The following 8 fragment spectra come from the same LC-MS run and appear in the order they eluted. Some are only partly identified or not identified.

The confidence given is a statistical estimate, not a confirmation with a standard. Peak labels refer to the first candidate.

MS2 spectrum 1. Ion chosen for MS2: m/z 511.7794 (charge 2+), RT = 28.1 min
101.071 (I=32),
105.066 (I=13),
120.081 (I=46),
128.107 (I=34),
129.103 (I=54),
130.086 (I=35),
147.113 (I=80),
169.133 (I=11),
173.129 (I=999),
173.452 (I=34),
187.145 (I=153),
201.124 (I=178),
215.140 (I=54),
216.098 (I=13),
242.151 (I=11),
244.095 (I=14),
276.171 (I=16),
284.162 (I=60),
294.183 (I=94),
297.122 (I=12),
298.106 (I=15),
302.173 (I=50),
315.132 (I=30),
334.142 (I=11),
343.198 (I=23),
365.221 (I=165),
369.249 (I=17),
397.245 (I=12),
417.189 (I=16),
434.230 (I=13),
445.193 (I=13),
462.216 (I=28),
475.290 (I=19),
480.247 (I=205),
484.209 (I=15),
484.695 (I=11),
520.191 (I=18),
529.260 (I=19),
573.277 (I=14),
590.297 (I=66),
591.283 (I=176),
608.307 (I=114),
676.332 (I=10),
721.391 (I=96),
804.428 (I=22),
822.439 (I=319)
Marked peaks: imm. Q = 101.071 | imm. F = 120.081 | y1-H2O = 129.103 | y1-NH3 = 130.086 | y1 = 147.113 | a2 = 173.129 | int(IT-CO) = 187.145 | b2 = 201.124 | int(IT) = 215.140 | int(QN(deam)-CO) = 216.098 | int(LQ) = 242.151 | int(QN(deam)) = 244.095 | y2-H2O = 276.171 | b3-H2O = 284.162 | y2 = 294.183 | b3 = 302.173 | int(QN(deam)A) = 315.132 | int(N(deam)AF) = 334.142 | int(TLQ) = 343.198 | y3 = 365.221 | b4-H2O = 397.245 | y4 = 480.247 | y5-NH3 = 591.283 | y5 = 608.307 | y6 = 721.391 | y7-H2O = 804.428 | y7 = 822.439
Proposed sequence: SITLQN(deam)AFK - 0.99

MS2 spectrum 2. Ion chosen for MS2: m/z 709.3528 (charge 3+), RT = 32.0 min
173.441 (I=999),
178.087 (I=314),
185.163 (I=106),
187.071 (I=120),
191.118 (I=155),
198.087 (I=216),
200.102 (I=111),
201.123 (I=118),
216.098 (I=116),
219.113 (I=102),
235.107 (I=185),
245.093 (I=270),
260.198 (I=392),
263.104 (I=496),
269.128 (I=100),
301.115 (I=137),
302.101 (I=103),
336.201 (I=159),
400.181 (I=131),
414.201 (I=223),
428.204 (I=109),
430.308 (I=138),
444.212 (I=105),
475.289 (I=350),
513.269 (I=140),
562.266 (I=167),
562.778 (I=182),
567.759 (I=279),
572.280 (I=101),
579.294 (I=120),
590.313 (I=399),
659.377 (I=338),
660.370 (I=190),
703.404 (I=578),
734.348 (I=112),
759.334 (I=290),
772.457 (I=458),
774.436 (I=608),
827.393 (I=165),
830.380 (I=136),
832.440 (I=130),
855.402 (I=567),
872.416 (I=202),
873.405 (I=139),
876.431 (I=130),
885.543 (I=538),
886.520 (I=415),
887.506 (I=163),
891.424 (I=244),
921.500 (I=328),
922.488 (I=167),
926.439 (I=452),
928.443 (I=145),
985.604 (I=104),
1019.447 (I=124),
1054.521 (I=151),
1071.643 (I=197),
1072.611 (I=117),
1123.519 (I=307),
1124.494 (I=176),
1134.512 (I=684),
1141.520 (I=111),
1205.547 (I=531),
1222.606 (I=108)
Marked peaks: a1 = 178.087 | a2 = 235.107 | b2-H2O = 245.093 | y2 = 260.198 | b2 = 263.104 | int(LDSQ) = 444.212 | y4 = 475.289 | b9++ = 567.759 | y5 = 590.313 | y6 = 703.404 | y7 = 774.436 | b7-H2O = 873.405 | b7 = 891.424 | y8 = 921.500 | b9 = 1134.512 | b10 = 1205.547
Proposed sequence: (ac)-YGITREEQDAFALDSQLK - 0.70

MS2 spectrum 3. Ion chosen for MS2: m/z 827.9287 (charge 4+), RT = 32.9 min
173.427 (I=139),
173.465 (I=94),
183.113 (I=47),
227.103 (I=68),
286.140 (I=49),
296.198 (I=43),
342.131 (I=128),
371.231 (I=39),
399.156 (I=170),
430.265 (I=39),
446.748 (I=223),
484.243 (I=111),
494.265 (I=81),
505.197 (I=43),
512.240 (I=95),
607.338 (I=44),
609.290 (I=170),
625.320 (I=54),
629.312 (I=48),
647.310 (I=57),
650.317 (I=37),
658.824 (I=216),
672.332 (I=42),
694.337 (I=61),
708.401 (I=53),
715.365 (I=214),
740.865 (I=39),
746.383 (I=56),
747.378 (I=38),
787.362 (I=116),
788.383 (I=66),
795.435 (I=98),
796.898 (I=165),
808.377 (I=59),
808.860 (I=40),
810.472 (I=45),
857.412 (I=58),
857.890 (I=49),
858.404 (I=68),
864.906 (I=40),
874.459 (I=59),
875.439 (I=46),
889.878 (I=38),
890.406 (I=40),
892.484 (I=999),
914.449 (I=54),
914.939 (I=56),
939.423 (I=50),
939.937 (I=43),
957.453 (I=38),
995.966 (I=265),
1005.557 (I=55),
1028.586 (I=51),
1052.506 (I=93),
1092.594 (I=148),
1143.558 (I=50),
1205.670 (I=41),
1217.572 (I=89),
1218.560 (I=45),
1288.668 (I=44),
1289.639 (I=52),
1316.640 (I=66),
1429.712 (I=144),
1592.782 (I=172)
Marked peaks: int(PE) = 227.103 | int(DGI) = 286.140 | int(PED) = 342.131 | int(GIIS) = 371.231 | int(PEDG) = 399.156 | y4-CH4SO = 430.265 | y8++ = 446.748 | y4 = 494.265 | int(YPED) = 505.197 | int(PEDGI) = 512.240 | y5 = 607.338 | b10++ = 609.290 | int(PEDGII) = 625.320 | int(PSTIM(ox)T) = 647.310 | b11-NH3++ = 650.317 | b11++ = 658.824 | b5 = 672.332 | y6 = 708.401 | b12++ = 715.365 | b6 = 787.362 | b13-NH3++ = 788.383 | y7 = 795.435 | b13++ = 796.898 | y8-H2O = 874.459 | y8-NH3 = 875.439 | y8 = 892.484 | b17++ = 995.966 | y9 = 1005.557 | b18++ = 1052.506 | y10 = 1092.594 | b20-H2O++ = 1143.558 | y11 = 1205.670 | b10 = 1217.572 | b11 = 1316.640 | b12 = 1429.712 | b13 = 1592.782
Proposed sequence: KREEEN(deam)STLEVIYPEDGIISIPSTIM(ox)TVK - 0.98

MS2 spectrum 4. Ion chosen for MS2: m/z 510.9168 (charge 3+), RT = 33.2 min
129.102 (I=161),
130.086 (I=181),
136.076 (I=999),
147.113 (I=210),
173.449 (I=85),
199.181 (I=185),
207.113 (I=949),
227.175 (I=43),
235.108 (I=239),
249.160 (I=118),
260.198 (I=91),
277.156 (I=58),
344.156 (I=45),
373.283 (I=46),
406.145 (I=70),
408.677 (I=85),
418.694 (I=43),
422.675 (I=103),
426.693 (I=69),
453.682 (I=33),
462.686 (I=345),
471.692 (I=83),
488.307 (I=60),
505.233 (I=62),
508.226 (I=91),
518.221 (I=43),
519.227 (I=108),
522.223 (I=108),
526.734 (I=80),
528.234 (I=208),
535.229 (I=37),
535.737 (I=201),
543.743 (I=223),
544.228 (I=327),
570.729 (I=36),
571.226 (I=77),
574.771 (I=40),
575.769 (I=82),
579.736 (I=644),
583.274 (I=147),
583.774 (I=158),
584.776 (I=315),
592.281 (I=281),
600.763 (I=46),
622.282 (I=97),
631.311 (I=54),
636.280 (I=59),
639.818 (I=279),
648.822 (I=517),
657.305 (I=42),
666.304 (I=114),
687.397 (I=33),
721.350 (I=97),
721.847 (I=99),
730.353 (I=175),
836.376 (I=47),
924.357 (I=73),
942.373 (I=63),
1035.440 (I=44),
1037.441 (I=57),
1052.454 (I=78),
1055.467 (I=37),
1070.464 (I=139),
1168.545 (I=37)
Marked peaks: y1-H2O = 129.102 | y1-NH3 = 130.086 | imm. Y = 136.076 | y1 = 147.113 | int(LI-CO) = 199.181 | a2 = 207.113 | int(LI) = 227.175 | b2 = 235.108 | int(YL-CO) = 249.160 | y2 = 260.198 | int(YL) = 277.156 | y3 = 373.283 | y7-H2O++ = 418.694 | y4 = 488.307 | y9-H2O++ = 526.734 | y9++ = 535.737 | y10-H2O++ = 583.274 | y10-H2O++ 13C = 583.774 | y10++ = 592.281 | y11-H2O++ = 639.818 | y11++ = 648.822 | y6 = 687.397 | y12-H2O++ = 721.350 | y12-NH3++ = 721.847 | y12++ = 730.353 | y7-H2O = 836.376 | y9-H2O = 1052.454 | y9 = 1070.464
Proposed sequence: AYLISEEAQDLLK + a calcium ion in place of two protons (+37.947 Da) (site open) - 0.90

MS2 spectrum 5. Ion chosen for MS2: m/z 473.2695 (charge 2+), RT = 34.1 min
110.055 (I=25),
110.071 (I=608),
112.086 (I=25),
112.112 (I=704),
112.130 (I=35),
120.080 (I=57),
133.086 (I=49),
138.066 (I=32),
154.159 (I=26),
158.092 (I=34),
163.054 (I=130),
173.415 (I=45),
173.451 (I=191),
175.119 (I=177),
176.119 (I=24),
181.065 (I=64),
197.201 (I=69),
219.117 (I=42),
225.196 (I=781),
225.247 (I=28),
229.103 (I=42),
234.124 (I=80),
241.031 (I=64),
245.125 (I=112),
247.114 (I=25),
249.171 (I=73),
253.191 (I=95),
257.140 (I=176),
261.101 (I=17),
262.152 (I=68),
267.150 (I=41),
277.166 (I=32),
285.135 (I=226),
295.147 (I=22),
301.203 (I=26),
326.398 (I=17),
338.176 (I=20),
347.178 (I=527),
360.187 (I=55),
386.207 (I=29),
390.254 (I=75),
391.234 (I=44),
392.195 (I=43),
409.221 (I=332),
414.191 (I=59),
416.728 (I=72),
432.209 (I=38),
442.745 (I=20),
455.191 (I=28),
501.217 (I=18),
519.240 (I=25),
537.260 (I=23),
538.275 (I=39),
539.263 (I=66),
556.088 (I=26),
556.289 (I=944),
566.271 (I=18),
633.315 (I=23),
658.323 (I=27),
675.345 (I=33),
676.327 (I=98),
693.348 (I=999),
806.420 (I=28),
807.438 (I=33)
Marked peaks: imm. H = 110.071 | imm. R-NH3 = 112.086 | a1 = 112.112 | imm. F = 120.080 | y1-NH3 = 158.092 | y1 = 175.119 | a2 = 225.196 | y2-NH3 = 245.125 | b2 = 253.191 | int(HF-CO) = 257.140 | y2 = 262.152 | int(FF-CO) = 267.150 | int(HF) = 285.135 | int(FF) = 295.147 | y5-H2O++ = 338.176 | y5++ = 347.178 | b3 = 390.254 | y3-NH3 = 392.195 | y3 = 409.221 | int(HFFS) = 519.240 | y4-H2O = 538.275 | y4-NH3 = 539.263 | y4 = 556.289 | y5-H2O = 675.345 | y5-NH3 = 676.327 | y5 = 693.348
Proposed sequence: (+26)-LLHFFSR - 0.85

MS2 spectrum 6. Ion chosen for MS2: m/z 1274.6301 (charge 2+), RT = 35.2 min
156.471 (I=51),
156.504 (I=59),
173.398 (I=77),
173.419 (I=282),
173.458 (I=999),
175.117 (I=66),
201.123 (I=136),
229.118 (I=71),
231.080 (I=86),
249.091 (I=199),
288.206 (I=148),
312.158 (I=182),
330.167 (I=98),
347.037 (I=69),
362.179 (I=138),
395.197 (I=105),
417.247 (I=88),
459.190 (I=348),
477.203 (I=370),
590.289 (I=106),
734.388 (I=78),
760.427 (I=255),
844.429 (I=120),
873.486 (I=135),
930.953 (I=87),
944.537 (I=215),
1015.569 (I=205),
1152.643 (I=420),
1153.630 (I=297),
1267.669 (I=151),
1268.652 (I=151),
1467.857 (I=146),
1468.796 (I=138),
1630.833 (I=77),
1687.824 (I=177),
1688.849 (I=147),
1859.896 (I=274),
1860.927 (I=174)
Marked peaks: y1 = 175.117 | a2 = 201.123 | b2 = 229.118 | int(TM(ox)-H2O) = 231.080 | int(TM(ox)) = 249.091 | y2 = 288.206 | b3-H2O = 312.158 | b3 = 330.167 | y3 = 417.247 | b4-H2O = 459.190 | b4 = 477.203 | b5 = 590.289 | y13++ = 734.388 | y6 = 760.427 | y15++ = 844.429 | y8 = 944.537 | y9 = 1015.569 | y10 = 1152.643 | y11 = 1267.669 | y14 = 1630.833 | y17 = 1859.896
Proposed sequence: DITM(ox)IVGN(deam)GYTVDHAAITLEELR - 0.90

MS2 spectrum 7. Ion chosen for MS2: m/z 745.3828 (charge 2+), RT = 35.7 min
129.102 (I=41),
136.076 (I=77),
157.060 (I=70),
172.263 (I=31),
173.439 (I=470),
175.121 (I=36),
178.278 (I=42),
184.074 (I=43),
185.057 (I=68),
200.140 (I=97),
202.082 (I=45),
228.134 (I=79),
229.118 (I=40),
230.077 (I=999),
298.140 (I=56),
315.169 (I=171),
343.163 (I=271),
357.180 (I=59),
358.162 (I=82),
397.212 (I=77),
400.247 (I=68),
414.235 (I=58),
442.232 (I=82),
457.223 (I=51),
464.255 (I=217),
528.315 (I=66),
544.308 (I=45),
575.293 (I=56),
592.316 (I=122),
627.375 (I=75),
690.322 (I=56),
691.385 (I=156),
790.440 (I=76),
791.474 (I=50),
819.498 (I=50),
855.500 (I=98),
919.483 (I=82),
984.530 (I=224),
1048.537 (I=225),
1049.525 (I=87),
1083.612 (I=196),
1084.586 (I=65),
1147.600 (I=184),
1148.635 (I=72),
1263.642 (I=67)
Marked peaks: y1-H2O = 129.102 | int(NI-CO) = 200.140 | a2 = 202.082 | int(NI) = 228.134 | int(VE) = 229.118 | b2 = 230.077 | a3 = 315.169 | b3 = 343.163 | int(VEE) = 358.162 | a4 = 414.235 | b4 = 442.232 | y4 = 464.255 | y5-CH4SO = 528.315 | y5-NH3 = 575.293 | y5 = 592.316 | y6 = 691.385 | y7 = 790.440 | y8-CH4SO = 855.500 | y8 = 919.483 | y9 = 1048.537 | y10-CH4SO = 1083.612 | y10 = 1147.600
Proposed sequence: N(deam)NIVEEVVQGM(ox)IK - 0.50; alternatively NN(deam)IVEEVVQGM(ox)IK - 0.50

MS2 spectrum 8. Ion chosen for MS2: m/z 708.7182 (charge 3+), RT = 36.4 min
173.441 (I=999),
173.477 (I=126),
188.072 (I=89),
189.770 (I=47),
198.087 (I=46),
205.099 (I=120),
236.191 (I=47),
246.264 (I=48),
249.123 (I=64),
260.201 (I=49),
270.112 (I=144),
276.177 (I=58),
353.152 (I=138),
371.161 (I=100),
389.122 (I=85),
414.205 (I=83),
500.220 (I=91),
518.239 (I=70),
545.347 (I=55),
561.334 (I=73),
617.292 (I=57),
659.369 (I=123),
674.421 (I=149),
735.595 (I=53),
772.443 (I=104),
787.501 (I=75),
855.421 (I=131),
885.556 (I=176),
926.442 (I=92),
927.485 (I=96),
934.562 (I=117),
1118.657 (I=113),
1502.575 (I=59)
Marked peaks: b3 = 270.112 | b4-H2O = 353.152 | b4 = 371.161 | b5-H2O = 500.220 | b5 = 518.239 | y5 = 561.334 | b6 = 617.292 | y6 = 674.421 | y7 = 787.501 | y8 = 934.562 | y10 = 1118.657
Proposed sequence: (+26)-GGETFVFKNPSFLITELAK - 0.40

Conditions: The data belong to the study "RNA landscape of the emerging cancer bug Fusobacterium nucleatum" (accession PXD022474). The sample was sourced from Fusobacterium nucleatum subsp. nucleatum ATCC 23726. Recorded for this sample: strain: ATCC 23726. Cleaved with trypsin. Fragmentation was carried out by HCD, with Orbitrap Fusion as the instrument.